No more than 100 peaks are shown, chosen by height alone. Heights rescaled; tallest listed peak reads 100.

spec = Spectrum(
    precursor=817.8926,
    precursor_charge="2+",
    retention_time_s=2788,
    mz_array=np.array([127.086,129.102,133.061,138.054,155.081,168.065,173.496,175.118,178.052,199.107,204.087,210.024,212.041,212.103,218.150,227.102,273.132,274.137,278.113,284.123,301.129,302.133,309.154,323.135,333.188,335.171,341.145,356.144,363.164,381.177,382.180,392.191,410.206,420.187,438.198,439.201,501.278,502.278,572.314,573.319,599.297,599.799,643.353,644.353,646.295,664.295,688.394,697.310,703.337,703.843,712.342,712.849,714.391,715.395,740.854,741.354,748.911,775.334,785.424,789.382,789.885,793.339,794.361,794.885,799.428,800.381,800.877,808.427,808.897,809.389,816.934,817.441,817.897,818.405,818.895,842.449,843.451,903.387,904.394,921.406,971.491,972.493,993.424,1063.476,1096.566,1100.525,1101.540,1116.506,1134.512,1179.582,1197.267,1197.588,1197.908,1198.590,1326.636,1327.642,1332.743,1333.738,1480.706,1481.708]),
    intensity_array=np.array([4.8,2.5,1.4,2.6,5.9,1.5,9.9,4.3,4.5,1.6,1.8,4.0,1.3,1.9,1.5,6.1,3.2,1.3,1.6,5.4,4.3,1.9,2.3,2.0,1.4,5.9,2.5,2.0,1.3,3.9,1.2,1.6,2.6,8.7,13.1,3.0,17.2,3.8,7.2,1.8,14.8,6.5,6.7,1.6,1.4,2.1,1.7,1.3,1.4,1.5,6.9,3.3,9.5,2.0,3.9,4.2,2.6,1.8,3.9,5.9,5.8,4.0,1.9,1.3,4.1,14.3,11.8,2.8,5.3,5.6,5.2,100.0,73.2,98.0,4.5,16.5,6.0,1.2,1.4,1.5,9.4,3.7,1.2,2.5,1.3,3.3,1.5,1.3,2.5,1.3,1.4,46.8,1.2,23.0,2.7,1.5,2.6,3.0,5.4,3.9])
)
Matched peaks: 818.405 [parent++ isotope], 817.897 [parent++], 1197.588 [y13+], 1198.590 [y13+ isotope], 501.278 [y5+], 842.449 [y10+], 599.297 [y13++], 438.198 [b5+], 714.391 [y8+], 971.491 [y11+], 420.187 [b5-H2O+], 572.314 [y6+], 712.342 [y15++], 643.353 [y7+], 599.799 [y13++ isotope], 227.102 [int. PE], 843.451 [y10+ isotope], 155.081 [b2+], 789.382 [y17++], 789.885 [y17++ isotope], 809.389 [parent-NH3++], 1480.706 [y16+], 284.123 [int. GPE], 808.897 [parent-H2O++], 127.086 [a2+], 175.118 [y1+], 741.354 [y16++ isotope], 793.339 [b8+], 1481.708 [y16+ isotope], 740.854 [y16++], 785.424 [y9+], 381.177 [int. PGPE], 502.278 [y5+ isotope], 972.493 [y11+ isotope], 712.849 [y15++ isotope], 1100.525 [y12+], 439.201 [b5+ isotope], 1326.636 [y14+], 410.206 [a5+], 1134.512 [b13+], 1063.476 [b12+], 309.154 [b4+], 664.295 [b7+], 715.395 [y8+ isotope], 356.144 [int. EPE], 212.103 [b3+], 775.334 [b8-H2O+], 573.319 [y6+ isotope], 199.107 [int. PE-CO], 644.353 [y7+ isotope], 1327.642 [y14+ isotope], 703.843 [y15-H2O++ isotope], 921.406 [b10+], 703.337 [y15-H2O++], 333.188 [y3+], 1116.506 [b13-H2O+], 1179.582 [y13-H2O+], 382.180 [int. PGPE isotope], 903.387 [b10-H2O+]
Putative IDs:
* GPGPEPEEGAAAAPASAR - 99%
Mods: none | Molecular formula: C68H107N21O26 | Mass error: +0.6 ppm | Cleavages seen: 15 of 17 | Organism: Mus musculus | Residues the ladder does not order: P14-A15, S16-A17

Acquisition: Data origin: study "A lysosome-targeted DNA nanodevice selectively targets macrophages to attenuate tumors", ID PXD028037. The specimen is from Mus musculus. Digestion protease: trypsin. Acquisition details: instrument Orbitrap Fusion Lumos, fragmentation HCD.